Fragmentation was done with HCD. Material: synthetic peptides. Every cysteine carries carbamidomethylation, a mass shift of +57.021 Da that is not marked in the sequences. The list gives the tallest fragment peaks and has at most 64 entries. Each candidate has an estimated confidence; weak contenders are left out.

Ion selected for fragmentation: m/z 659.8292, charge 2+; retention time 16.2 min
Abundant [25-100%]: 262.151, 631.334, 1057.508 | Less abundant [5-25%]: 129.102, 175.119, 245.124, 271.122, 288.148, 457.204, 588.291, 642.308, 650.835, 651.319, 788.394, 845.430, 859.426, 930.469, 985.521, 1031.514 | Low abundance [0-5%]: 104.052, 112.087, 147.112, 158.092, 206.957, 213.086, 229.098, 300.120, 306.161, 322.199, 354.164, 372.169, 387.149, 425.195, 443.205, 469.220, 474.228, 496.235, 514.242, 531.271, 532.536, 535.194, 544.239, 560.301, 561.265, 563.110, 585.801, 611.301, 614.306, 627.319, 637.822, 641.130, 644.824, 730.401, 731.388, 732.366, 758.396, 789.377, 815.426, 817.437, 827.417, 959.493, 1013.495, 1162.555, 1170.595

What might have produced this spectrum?
* MRTAAGAVSPDSR | 99%

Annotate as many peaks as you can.
104.052 is M immonium, 112.087 is R-NH3 immonium, 158.092 is y1-NH3, 175.119 is y1, 213.086 is PD internal, 245.124 is y2-NH3, 262.151 is y2, 271.122 is b2-NH3, 288.148 is b2, 300.120 is SPD internal, 372.169 is b3-NH3, 387.149 is SPDS internal, 443.205 is b4-NH3, 457.204 is y4-NH3, 474.228 is y4, 514.242 is b5-NH3, 531.271 is b5, 544.239 is y5-NH3, 560.301 is a6, 561.265 is y5, 585.801 is y12-NH3^2+, 588.291 is b6, 642.308 is b7-NH3, 651.319 is p-NH3^2+, 730.401 is a8, 758.396 is b8, 788.394 is y8, 817.437 is a9, 827.417 is b9-H2O, 845.430 is b9, 859.426 is y9, 930.469 is y10, 1013.495 is y11-H2O, 1031.514 is y11, 1057.508 is b11, 1170.595 is y12-NH3

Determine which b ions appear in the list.
b2, b5, b6, b8, b9 and b11.

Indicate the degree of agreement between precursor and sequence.
Calc. m/z 659.8302, error -1.6 ppm.